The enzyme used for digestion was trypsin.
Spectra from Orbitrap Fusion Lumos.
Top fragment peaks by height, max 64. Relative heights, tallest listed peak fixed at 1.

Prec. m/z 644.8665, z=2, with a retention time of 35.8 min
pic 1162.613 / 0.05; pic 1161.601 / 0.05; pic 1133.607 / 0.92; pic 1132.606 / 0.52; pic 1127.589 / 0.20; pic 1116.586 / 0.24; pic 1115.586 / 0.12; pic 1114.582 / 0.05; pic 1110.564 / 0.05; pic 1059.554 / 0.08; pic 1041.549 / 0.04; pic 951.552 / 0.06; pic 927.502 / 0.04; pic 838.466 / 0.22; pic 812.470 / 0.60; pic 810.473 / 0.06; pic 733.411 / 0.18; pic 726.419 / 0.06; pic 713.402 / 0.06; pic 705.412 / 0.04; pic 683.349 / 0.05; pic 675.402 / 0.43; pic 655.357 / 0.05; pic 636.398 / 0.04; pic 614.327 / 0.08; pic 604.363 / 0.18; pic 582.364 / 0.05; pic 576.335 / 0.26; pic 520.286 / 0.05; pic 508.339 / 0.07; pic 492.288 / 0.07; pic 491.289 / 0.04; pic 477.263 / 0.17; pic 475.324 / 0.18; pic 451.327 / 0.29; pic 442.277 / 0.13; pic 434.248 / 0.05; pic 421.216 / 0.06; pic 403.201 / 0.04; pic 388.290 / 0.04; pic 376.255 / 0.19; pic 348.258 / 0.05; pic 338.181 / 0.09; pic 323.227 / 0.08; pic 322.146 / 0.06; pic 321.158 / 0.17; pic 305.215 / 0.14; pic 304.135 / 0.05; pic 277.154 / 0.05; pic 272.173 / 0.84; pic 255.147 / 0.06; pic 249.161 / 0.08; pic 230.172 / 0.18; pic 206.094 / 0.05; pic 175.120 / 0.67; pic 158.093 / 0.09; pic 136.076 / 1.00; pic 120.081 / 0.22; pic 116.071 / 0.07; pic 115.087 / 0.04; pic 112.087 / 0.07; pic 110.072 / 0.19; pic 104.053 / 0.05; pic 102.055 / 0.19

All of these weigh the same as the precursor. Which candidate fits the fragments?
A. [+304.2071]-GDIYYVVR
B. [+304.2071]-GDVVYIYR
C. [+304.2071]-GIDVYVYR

Best fit: B
A count of matched b and y ions gives 4 for A, 11 for B and 5 for C.

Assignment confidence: very high
Peak annotations:
136.076,imm Y
175.120,y1
812.470,y6
675.402,b4
576.335,b3
838.466,b5
321.158,y2-NH3
477.263,b2
305.215,intact tag
158.093,y1-NH3
338.181,y2
614.327,y4
112.087,imm R-NH3
713.402,y5
951.552,b6
810.473,a5
927.502,y7